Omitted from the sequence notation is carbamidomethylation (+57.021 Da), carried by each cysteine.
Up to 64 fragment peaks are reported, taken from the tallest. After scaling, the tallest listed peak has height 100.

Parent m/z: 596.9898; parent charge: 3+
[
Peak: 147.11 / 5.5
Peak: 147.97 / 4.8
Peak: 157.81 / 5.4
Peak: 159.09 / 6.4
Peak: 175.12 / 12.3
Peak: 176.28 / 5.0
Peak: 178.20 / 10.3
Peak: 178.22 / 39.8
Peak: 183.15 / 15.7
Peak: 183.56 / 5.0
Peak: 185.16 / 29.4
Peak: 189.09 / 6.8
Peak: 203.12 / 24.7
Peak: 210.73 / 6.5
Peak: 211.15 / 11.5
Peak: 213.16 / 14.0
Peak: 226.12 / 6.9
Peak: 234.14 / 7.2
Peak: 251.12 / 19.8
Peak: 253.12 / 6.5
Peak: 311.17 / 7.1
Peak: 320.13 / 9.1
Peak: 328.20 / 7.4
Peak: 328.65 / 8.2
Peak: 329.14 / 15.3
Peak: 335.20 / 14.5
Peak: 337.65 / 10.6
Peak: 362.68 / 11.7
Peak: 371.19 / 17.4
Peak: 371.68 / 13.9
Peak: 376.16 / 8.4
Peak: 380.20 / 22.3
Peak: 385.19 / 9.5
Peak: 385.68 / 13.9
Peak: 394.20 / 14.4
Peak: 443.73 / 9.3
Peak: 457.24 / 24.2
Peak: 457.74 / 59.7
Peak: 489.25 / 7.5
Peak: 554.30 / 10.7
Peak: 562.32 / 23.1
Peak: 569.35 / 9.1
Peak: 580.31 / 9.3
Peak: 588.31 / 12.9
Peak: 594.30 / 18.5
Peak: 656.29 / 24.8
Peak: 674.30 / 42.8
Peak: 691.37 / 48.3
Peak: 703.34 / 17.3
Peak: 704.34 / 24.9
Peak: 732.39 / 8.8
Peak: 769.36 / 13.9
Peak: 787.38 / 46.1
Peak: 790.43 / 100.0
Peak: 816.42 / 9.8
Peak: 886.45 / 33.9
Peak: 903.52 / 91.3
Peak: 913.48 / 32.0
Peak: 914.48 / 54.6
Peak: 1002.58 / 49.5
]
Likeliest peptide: CKSPNSIVIVENLTSK (0.99)
Formula: C76H133N21O26S; Calculated monoisotopic mass: 1787.9451 Da; Share of listed intensity explained: 54%; Observed mass: 1787.948 Da
Labelled peaks:
- y1, 147.11
- y2, 234.14
- y3, 335.20
- y5, 562.32
- y6, 691.37
- y7, 790.43
- y8, 903.52
- y9, 1002.58
- b3, 376.16
- b6, 674.30
- b6++, 337.65
- b7, 787.38
- b7++, 394.20
- b8, 886.45
- b8++, 443.73
- y3-H2O++, 159.09
- b6-H2O, 656.29
- b6-H2O++, 328.65
- b6-NH3++, 329.14
- b7-H2O, 769.36
- b7-H2O++, 385.19
- b7-NH3++, 385.68
- int(IV-CO), 185.16
- int(TS), 189.09
- int(IV), 213.16

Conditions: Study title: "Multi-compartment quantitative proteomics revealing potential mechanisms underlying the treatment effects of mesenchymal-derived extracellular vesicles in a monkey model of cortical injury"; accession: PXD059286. This sample is of Macaca mulatta origin. Conditions of this sample: material: depleted plasma; health: cortical injury of primary motor cortex; time: 14 days after injury (before second infusion). The digestion used trypsin. Fragmentation was carried out by HCD, with Orbitrap Fusion Lumos as the instrument.